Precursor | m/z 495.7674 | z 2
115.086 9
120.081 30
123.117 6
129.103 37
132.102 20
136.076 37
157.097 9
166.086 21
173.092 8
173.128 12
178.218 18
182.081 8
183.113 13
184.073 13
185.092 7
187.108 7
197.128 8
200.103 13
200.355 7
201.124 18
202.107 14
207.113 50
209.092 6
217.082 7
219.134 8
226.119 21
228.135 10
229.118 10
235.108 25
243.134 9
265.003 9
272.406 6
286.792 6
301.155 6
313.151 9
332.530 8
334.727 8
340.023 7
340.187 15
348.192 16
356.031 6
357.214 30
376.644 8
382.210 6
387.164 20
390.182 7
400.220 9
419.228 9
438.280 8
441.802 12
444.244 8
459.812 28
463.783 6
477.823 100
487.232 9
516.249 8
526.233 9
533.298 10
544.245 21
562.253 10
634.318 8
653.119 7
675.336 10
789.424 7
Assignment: AYLAQSPQL, probability 0.99
Modifications: none
Formula: C45H71N11O14
Calculated monoisotopic mass: 989.5182 Da
Share of listed intensity explained: 27%
Backbone bonds with an ion: 6 of 8
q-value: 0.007
Source protein: Aspartate--tRNA ligase, cytoplasmic (DARS1, P14868)
Protein's organism: Homo sapiens
Neutral mass: 989.520 Da
Residues whose order the peaks leave open: A1-Y2, P7-Q8
Fragment ions:
132.10: y1+
357.21: y3+
444.24: y4+
235.11: b2+
348.19: b3+
419.23: b4+
634.32: b6+
243.13: y2-NH3+
340.19: y3-NH3+
207.11: a2+
313.15: internal QSP
400.22: internal LAQS
136.08: Y immonium

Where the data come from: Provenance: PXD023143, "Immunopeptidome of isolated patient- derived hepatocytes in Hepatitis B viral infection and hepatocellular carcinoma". Organism(s): Homo sapiens. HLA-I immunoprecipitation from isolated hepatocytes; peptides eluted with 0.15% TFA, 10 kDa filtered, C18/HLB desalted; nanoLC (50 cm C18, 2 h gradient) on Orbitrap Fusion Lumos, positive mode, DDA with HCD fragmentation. Sample details: extract: HLA-I bound peptides (immunoprecipitation). The peptides went into the measurement without being digested by a protease. Instrument: Orbitrap Fusion Lumos; fragmentation: HCD.